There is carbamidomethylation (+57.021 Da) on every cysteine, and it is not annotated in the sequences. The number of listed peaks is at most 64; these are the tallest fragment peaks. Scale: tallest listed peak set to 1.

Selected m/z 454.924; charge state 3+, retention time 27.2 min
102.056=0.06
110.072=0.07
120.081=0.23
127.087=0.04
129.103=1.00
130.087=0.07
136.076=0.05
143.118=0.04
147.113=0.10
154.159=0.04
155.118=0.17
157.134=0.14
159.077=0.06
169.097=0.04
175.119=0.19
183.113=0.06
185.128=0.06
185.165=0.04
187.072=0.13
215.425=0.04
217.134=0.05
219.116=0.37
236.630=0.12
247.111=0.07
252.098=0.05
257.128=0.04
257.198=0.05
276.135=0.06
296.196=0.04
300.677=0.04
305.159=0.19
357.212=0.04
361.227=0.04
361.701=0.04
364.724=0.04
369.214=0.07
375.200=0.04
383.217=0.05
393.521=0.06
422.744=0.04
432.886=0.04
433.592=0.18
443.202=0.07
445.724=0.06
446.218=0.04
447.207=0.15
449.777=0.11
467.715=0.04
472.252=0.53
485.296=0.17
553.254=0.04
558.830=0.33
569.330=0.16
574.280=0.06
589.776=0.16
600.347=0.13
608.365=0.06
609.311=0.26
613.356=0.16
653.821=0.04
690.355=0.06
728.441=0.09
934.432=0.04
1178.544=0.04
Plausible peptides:
#1 M[+15.9949]VFAGIKKPAER 0.99
Calculated monoisotopic mass: 1361.7489 Da
Cleavages seen: 9 of 11
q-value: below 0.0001
Source protein: Cytochrome c (CYC, D7FT78)
Species: Ectocarpus siliculosus
Precursor neutral mass: 1361.750 Da
Order not shown by the fragments: G5-I6, A10-E11
Fragment matches:
y1+ 175.12
y3+ 375.20
y4+ 472.25
y4++ 236.63
y5+ 600.35
y5++ 300.68
y6+ 728.44
y6++ 364.72
y8++ 449.78
y9++ 485.30
y10++ 558.83
y11++ 608.37
b2+ 247.11
b2-CH4SO+ 183.11
b4-H2O+ 447.21
a2+ 219.12
parent-CH4SO+++ 433.59
internal-FAG 276.14
imm E 102.06
imm F 120.08

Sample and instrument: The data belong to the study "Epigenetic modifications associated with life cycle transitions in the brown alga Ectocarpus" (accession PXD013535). Sampled organism(s): Ectocarpus siliculosus. Sample conditions: strain: Ec32; material: histones from isolated nuclei; extract: acid-extracted histones, SDS-PAGE gel band, protease digest. Proteolysis: trypsin. For these measurements the instrument was Q Exactive HF-X and fragmentation was done by HCD.